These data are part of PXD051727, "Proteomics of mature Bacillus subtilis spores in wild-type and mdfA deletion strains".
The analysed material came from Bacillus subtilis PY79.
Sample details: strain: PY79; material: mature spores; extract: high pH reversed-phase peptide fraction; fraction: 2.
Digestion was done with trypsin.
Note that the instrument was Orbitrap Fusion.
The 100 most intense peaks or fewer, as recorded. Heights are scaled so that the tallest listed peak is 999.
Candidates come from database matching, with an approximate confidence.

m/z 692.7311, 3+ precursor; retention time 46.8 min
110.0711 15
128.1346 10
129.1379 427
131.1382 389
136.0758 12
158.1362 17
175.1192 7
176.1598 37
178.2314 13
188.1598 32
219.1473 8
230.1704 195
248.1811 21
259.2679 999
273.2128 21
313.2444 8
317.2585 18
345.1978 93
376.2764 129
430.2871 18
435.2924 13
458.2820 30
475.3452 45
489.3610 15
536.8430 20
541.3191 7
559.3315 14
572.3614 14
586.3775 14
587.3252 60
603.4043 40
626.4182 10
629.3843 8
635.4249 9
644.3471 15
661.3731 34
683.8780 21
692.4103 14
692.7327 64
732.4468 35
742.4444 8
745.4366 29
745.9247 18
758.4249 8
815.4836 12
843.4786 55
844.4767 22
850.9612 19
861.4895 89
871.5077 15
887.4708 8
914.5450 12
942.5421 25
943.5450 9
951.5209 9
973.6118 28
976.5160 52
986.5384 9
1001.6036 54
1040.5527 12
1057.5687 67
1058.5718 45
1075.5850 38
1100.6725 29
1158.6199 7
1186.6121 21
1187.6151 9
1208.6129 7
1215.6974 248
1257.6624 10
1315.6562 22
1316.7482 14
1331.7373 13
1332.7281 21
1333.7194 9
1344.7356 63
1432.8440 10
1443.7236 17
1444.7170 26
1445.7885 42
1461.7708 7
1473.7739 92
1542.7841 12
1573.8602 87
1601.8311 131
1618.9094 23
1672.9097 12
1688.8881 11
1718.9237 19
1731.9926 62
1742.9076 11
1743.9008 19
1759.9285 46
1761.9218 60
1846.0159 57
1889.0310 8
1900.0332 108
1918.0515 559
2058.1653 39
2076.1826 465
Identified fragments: 376.2764 -> y1 +K(+229.16); 475.3452 -> y2 +V; 603.4043 -> y3 +Q; 732.4468 -> y4 +E; 861.4895 -> y5 +E; 976.5160 -> y6 +D; 1075.5850 -> y7 +V; 1432.8440 -> y8 +K(+229.16); 745.4366 -> y9++ +G; 1618.9094 -> y10 +E; 1731.9926 -> y11 +L; 345.1978 -> b1 +(+229.16)-D; 458.2820 -> b2 +L; 587.3252 -> b3 +E; 644.3471 -> b4 +G; 1001.6036 -> b5 +K(+229.16); 1100.6725 -> b6 +V; 1215.6974 -> b7 +D; 1344.7356 -> b8 +E; 1473.7739 -> b9 +E; 1601.8311 -> b10 +Q; 850.9612 -> b11++ +V; 586.3775 -> y3-NH3; 843.4786 -> y5-H2O; 1057.5687 -> y7-H2O; 430.2871 -> a2; 559.3315 -> a3; 973.6118 -> a5; 1316.7482 -> a8; 1445.7885 -> a9; 1573.8602 -> a10; 692.7327 -> precursor+++; 2076.1826 -> precursor; 572.3614 -> internal-K(+229.16)VD; 629.3843 -> internal-GK(+229.16)VD; 230.1704 -> intact tag; 128.1346 -> tag reporter; 129.1379 -> tag reporter; 131.1382 -> tag reporter; 844.4767 -> y5-H2O isotope; 1058.5718 -> y7-H2O isotope
Ranked matches:
* (+229.16)-DLEGK(+229.16)VDEEQVK(+229.16) - 0.99
Modified residues: a TMT 6/10/11-plex tag on the N-terminus, a TMT 6/10/11-plex tag on K5 and a TMT 6/10/11-plex tag on K12
Intensity explained: 56%
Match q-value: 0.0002
Source protein: Chaperone protein DnaK (dnaK, P17820)
Protein positions: 522-533
Organism: Bacillus subtilis
Neutral mass: 2075.171 Da
Stretches of unproven order: none